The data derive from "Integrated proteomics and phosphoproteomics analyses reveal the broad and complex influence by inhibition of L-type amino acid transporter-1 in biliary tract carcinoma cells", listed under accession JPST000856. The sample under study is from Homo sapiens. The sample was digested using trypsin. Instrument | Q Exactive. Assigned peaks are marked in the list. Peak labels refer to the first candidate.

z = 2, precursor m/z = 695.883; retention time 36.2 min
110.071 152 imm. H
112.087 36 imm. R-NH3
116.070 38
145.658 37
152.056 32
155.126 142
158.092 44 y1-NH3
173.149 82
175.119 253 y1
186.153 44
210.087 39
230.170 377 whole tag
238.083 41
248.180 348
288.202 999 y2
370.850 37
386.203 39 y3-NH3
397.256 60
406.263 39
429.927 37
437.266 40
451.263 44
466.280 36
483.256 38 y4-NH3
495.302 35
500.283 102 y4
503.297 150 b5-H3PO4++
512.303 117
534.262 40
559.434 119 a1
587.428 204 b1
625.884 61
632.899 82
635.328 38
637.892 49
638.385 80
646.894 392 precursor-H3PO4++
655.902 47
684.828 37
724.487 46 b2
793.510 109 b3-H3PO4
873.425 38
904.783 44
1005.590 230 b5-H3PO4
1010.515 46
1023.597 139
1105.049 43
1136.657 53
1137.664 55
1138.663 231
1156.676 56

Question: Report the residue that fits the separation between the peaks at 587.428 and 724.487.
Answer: Delta = 137.059; match: histidine (H) (residue mass 137.059).

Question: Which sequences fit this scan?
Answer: (tmt)-K(tmt)HS(ph)PDLR
Posterior probability: 99%
Runners-up: n/a

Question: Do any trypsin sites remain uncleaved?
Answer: Yes, 1; the enzyme did not cut after K1.

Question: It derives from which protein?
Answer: MAX gene-associated protein (MGA, Q8IWI9), residues 532 to 538.

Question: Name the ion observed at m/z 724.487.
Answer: m/z 724.487 is b2: the first 2 residues (KH), charge 1+.